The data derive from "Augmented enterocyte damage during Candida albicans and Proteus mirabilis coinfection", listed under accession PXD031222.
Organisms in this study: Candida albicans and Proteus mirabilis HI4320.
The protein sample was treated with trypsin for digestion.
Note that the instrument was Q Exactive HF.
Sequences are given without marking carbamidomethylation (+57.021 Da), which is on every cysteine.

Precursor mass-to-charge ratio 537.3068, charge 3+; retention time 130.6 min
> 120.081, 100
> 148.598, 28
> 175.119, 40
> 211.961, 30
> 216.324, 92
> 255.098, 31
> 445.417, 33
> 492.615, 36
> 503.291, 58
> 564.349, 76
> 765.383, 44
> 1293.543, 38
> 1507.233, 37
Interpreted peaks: 175.119 (y1), 503.291 (y4), 765.383 (y6), 564.349 (b5), 120.081 (imm. F)
Peptide: LLSHLLPADFSQLR
Confidence in the match: probable, 90%
Calculated monoisotopic mass: 1608.8988 Da; Precursor error: -0.1 ppm; Share of listed intensity explained: 49%; Source protein: Threonine synthase (thrC, B4F2U9); Observed mass: 1608.899 Da; Residues whose order the peaks leave open: L1-L5, L6-A8, D9-F10, S11-L13